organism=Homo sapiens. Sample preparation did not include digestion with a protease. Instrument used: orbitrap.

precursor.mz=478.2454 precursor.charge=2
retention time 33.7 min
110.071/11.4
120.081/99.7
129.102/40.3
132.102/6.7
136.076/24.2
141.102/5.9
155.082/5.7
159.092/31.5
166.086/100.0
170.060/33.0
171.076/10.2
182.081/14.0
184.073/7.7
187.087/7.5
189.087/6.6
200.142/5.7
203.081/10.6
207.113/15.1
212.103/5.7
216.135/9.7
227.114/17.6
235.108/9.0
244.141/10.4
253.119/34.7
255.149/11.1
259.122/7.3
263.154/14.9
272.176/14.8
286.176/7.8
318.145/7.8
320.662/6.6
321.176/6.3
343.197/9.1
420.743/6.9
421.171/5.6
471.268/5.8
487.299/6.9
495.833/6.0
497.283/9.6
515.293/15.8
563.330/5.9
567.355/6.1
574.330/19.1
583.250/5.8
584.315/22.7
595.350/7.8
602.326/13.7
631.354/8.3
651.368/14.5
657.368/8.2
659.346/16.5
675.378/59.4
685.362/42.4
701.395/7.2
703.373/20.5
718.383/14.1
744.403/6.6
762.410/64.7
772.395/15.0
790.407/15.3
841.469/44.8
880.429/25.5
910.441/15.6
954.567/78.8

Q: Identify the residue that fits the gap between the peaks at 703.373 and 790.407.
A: gap=87.034; residue=serine (S); residue mass=87.032

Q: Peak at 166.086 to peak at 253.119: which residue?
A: The interval measures 87.033 and matches serine (S), residue mass 87.032.

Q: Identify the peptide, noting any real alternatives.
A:
1. SRIGTSTSF (0.99)

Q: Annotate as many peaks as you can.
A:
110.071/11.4 [unassigned]
120.081/99.7 [imm F]
129.102/40.3 [unassigned]
132.102/6.7 [unassigned]
136.076/24.2 [unassigned]
141.102/5.9 [unassigned]
155.082/5.7 [unassigned]
159.092/31.5 [unassigned]
166.086/100.0 [y1]
170.060/33.0 [unassigned]
171.076/10.2 [unassigned]
182.081/14.0 [unassigned]
184.073/7.7 [unassigned]
187.087/7.5 [unassigned]
189.087/6.6 [unassigned]
200.142/5.7 [unassigned]
203.081/10.6 [unassigned]
207.113/15.1 [unassigned]
212.103/5.7 [unassigned]
216.135/9.7 [unassigned]
227.114/17.6 [b2-NH3]
235.108/9.0 [y2-H2O]
244.141/10.4 [b2]
253.119/34.7 [y2]
255.149/11.1 [unassigned]
259.122/7.3 [unassigned]
263.154/14.9 [unassigned]
272.176/14.8 [unassigned]
286.176/7.8 [unassigned]
318.145/7.8 [unassigned]
320.662/6.6 [unassigned]
321.176/6.3 [unassigned]
343.197/9.1 [unassigned]
420.743/6.9 [unassigned]
421.171/5.6 [unassigned]
471.268/5.8 [unassigned]
487.299/6.9 [a5]
495.833/6.0 [unassigned]
497.283/9.6 [b5-H2O]
515.293/15.8 [b5]
563.330/5.9 [unassigned]
567.355/6.1 [unassigned]
574.330/19.1 [a6]
583.250/5.8 [unassigned]
584.315/22.7 [b6-H2O]
595.350/7.8 [unassigned]
602.326/13.7 [b6]
631.354/8.3 [unassigned]
651.368/14.5 [unassigned]
657.368/8.2 [unassigned]
659.346/16.5 [unassigned]
675.378/59.4 [a7]
685.362/42.4 [b7-H2O]
701.395/7.2 [unassigned]
703.373/20.5 [b7]
718.383/14.1 [unassigned]
744.403/6.6 [unassigned]
762.410/64.7 [a8]
772.395/15.0 [b8-H2O]
790.407/15.3 [b8]
841.469/44.8 [unassigned]
880.429/25.5 [unassigned]
910.441/15.6 [unassigned]
954.567/78.8 [unassigned]